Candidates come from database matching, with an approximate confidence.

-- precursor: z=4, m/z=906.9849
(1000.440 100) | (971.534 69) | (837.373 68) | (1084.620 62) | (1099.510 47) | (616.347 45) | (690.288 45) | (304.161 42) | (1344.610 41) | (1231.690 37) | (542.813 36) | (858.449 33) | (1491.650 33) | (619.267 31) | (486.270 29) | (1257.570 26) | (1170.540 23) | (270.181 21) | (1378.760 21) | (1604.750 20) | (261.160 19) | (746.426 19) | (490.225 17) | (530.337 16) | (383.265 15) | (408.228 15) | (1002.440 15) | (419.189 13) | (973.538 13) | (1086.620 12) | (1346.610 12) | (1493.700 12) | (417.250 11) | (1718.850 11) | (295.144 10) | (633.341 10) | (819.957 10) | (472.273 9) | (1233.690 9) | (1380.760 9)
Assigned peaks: 261.160 (int(IF)), 270.181 (int(IGV)), 295.144 (int(FF)), 304.161 (y2), 383.265 (int(IGVI)), 408.228 (int(IFF)), 417.250 (int(FIGV)), 419.189 (y3), 486.270 (b9++), 490.225 (y4), 542.813 (b10++), 616.347 (b11++), 619.267 (y5), 746.426 (b13++), 819.957 (b14++), 837.373 (y7), 858.449 (b8), 971.534 (b9), 1000.440 (y8), 1084.620 (b10), 1099.510 (y9), 1170.540 (y10), 1231.690 (b11), 1257.570 (y11), 1344.610 (y12), 1378.760 (b12), 1604.750 (y14)
Proposed peptides:
  ASMRELGLLIFFLFIGVILFSSAVYFAEADER, 99%
Calculated monoisotopic mass: 3623.9102 Da | Mass error: +0.1 ppm | Explained intensity: 81% | Bonds covered: 18 of 31 | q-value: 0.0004 | Source protein: Potassium voltage-gated channel subfamily A member 2 (Kcna2, P63141) | Protein positions: 323-354

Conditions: Sample: Mus musculus. Experimental condition: material: brain. Protein digestion was performed with trypsin. Tandem mass spectra were obtained on Q Exactive.